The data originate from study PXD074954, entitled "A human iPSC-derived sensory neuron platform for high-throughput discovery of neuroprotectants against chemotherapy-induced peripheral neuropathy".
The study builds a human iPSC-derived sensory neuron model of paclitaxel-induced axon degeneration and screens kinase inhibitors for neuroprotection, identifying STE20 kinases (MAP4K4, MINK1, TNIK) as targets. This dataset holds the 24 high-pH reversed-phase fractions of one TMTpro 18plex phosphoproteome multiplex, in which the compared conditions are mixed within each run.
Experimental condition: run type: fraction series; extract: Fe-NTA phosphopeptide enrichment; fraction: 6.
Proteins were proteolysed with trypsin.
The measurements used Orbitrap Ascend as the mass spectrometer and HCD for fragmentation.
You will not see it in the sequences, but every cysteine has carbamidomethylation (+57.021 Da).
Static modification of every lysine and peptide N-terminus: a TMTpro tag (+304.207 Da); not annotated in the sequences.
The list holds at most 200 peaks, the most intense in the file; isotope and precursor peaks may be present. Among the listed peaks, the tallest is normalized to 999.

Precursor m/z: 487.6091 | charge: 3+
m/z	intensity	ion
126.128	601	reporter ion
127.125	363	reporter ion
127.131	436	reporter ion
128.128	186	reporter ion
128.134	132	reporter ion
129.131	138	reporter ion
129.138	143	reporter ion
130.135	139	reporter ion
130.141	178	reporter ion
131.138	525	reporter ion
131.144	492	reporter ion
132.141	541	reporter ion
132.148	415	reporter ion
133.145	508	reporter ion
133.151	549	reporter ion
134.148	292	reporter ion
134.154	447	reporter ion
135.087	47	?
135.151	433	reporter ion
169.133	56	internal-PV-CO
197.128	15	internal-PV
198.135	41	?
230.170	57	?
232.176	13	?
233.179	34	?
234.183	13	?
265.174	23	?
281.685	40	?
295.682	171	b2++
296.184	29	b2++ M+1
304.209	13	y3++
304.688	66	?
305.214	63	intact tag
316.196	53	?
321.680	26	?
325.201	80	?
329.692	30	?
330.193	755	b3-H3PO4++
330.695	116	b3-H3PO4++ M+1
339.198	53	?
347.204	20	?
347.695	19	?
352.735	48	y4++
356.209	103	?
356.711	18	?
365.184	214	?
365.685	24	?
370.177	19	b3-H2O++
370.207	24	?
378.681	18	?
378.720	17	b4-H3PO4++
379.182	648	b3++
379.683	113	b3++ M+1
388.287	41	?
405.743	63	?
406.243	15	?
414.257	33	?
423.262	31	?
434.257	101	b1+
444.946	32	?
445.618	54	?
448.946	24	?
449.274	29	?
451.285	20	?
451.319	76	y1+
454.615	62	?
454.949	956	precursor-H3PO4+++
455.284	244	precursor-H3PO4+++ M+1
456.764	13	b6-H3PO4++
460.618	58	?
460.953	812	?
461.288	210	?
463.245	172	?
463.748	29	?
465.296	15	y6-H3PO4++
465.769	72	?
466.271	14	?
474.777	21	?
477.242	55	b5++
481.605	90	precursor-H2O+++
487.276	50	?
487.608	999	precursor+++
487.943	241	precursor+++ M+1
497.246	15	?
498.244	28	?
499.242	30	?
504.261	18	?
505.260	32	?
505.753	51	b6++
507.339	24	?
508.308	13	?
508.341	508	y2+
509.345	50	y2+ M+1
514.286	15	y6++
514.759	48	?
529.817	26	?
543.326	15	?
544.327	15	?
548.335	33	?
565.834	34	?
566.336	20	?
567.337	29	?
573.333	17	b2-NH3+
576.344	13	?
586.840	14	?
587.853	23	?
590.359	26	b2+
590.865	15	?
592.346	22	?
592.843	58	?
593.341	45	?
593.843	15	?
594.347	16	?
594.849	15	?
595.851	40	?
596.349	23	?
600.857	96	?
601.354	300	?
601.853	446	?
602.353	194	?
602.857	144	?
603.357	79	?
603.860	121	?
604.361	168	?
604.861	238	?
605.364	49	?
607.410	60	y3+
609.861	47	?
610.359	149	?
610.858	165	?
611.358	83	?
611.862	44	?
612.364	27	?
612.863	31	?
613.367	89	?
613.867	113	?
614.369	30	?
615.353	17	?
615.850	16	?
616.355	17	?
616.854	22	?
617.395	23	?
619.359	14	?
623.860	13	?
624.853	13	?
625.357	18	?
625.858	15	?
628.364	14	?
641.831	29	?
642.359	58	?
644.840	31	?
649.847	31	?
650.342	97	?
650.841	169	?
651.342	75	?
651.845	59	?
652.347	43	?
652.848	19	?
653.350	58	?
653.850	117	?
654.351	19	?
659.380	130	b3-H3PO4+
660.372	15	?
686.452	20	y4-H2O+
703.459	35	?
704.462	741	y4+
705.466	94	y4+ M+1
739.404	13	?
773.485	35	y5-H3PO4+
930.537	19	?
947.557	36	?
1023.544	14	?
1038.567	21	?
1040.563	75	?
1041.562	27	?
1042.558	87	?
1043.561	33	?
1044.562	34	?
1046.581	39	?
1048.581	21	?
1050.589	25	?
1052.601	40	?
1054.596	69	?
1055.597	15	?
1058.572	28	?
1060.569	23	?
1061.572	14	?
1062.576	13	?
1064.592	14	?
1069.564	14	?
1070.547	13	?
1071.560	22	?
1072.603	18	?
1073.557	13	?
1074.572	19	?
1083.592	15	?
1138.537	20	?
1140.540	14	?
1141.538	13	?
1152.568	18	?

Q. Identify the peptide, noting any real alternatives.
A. ERS(ph)PVGK
Estimated probability: 0.99
Lower-ranked matches: none

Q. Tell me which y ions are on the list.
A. y1, y2, y3, y4 and y6.